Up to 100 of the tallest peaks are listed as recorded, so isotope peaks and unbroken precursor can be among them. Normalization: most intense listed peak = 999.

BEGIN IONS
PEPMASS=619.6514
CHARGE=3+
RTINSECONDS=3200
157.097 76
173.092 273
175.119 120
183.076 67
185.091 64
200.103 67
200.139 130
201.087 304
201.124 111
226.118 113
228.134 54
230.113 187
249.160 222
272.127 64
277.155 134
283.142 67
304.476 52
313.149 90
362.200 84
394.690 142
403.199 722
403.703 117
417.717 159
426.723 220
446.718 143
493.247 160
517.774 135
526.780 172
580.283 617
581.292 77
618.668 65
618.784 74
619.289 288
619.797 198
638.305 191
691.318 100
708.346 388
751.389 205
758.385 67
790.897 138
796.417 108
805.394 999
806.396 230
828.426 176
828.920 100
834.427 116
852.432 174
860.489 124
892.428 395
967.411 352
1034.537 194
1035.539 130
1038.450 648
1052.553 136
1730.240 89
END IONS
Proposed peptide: YLSHHLTISPQSGNFR (prob. 0.99)
Chemical formula: C83H125N25O24; Theoretical neutral mass: 1855.9329 Da; Bonds covered: 10 of 15; From protein: Polyadenylate-binding protein-interacting protein 1 (PAIP1, Q9H074); Residues: 224-239; Specificity: one end was not made by the enzyme; Residues the ladder does not order: Y1-L2, S3-H5, G13-F15
What each peak is: 157.097 is internal SP-CO; 175.119 is y1; 185.091 is internal SP; 201.124 is internal LS; 226.118 is internal PQ; 249.160 is a2; 277.155 is b2; 313.149 is internal SPQ; 394.690 is y7-NH3++; 403.199 is y7++; 403.703 is y7++ isotope; 417.717 is b7-H2O++; 426.723 is b7++; 446.718 is y8++; 493.247 is y4; 517.774 is b9-H2O++; 526.780 is b9++; 580.283 is y5; 638.305 is b5; 691.318 is y6-NH3; 708.346 is y6; 751.389 is b6; 790.897 is y14++; 805.394 is y7; 806.396 is y7 isotope; 834.427 is b7-H2O; 852.432 is b7; 892.428 is y8; 1034.537 is b9-H2O; 1035.539 is b9-H2O isotope; 1052.553 is b9

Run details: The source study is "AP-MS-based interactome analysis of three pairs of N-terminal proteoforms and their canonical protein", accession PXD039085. Derived from Homo sapiens. Sample conditions: strain: HEK293T; material: cells (anti-FLAG pull-down from lysate); treatment: bait PAIP1-FLAG canonical (full-length). Protein digestion was performed with trypsin. Data were collected with HCD fragmentation on Q Exactive HF.